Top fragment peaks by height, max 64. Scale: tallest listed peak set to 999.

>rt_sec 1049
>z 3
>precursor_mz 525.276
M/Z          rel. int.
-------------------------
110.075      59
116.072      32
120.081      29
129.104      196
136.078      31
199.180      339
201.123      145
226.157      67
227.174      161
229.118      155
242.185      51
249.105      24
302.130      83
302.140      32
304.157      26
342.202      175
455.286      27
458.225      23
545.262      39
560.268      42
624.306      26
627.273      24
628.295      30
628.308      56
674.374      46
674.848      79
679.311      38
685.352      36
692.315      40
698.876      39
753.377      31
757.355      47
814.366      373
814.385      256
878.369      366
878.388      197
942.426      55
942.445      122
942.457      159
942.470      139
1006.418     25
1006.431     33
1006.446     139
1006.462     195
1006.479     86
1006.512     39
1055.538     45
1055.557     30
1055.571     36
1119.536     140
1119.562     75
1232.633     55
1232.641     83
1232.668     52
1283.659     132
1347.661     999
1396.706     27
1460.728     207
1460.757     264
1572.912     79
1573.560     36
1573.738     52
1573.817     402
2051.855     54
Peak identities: 302.130 y3, 458.225 y4, 545.262 y5, 692.315 y6, 878.369 y8, 1006.462 y9, 1119.536 y10, 560.268 y10++, 1232.633 y11, 1347.661 y12, 1460.728 y13, 227.174 b2, 342.202 b3, 455.286 b4, 685.352 b12++, 628.295 y6-CH4SO, 814.366 y8-CH4SO, 942.457 y9-CH4SO, 1055.538 y10-CH4SO, 1283.659 y12-CH4SO, 199.180 a2, 1573.817 p, 201.123 int LD-CO, 229.118 int LD, 242.185 int IK
Sequences that fit:
1. ILDIIKGEM(ox)SRPGE (prob. 0.99)
Modified residues: oxidation on M9 | Chemical formula: C67H116N18O23S | Calculated monoisotopic mass: 1572.8181 Da | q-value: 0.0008 | From protein: Prosaposin (PSAP, P07602) | Residues: 117-130 | Measured neutral mass: 1572.806 Da

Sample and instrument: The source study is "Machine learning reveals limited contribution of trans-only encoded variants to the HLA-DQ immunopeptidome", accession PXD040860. Species sampled: Homo sapiens. Sample conditions: run type: fraction series; strain: IHW09100; material: HLA-homozygous B lymphoblastoid cells; medium: RPMI with 15% fetal bovine serum and sodium pyruvate; extract: HLA-DQ-bound peptides (SPVL3 antibody affinity eluate); fraction: RP-HPLC fraction 21. There was no protease digestion in this experiment. Note that the instrument was TripleTOF 5600.